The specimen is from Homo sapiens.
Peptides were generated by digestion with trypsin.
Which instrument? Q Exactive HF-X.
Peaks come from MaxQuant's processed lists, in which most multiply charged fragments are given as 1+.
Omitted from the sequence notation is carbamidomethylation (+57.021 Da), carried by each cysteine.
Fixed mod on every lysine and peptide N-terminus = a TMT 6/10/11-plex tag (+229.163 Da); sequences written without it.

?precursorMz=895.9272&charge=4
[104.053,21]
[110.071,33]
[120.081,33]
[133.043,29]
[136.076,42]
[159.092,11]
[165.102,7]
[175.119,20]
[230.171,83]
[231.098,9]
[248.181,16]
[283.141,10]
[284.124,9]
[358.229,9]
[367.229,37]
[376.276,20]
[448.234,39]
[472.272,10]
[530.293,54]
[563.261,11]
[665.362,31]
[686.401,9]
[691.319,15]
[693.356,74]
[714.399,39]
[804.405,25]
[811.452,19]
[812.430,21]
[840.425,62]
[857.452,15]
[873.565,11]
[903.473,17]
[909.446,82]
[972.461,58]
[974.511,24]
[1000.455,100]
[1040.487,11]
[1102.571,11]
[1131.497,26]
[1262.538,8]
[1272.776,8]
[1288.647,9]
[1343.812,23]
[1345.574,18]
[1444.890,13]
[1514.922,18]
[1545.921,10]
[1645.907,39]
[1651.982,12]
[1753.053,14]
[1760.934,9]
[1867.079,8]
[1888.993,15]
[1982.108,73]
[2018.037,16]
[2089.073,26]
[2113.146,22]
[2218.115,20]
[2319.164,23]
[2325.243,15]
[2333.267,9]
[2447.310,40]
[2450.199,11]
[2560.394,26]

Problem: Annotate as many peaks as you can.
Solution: {"imm. M": 104.053, "imm. H": 110.071, "imm. F": 120.081, "imm. C(cam)": 133.043, "imm. Y": 136.076, "imm. W": 159.092, "y1": 175.119, "whole tag": 230.171, "internal-TE": 231.098, "b1": 367.229, "y3": 448.234, "b2": 530.293, "y4": 563.261, "a3": 665.362, "y5": 691.319, "b3": 693.356, "y6": 804.405, "a4": 812.430, "b4": 840.425, "y7": 903.473, "a5": 972.461, "y8": 974.511, "b5": 1000.455, "y9": 1102.571, "b6": 1131.497, "b7": 1262.538, "y10": 1288.647, "b8-18": 1345.574, "y11": 1645.907, "y12": 1760.934, "y13": 1888.993, "y14": 2018.037, "y15": 2089.073, "y16": 2218.115, "y17": 2319.164, "y18": 2450.199}

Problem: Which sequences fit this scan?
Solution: HYYFCMMTEAEQDKWQAVLQDCIR [99%]

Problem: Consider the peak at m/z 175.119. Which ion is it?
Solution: The peak at m/z 175.119 is the ion y1, which here means the last residue (R), charge 1+.

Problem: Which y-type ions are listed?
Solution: y1, y3, y4, y5, y6, y7, y8, y9, y10, y11, y12, y13, y14, y15, y16, y17 and y18.

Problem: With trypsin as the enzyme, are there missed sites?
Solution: No cut occurred after K14, so the count is 1.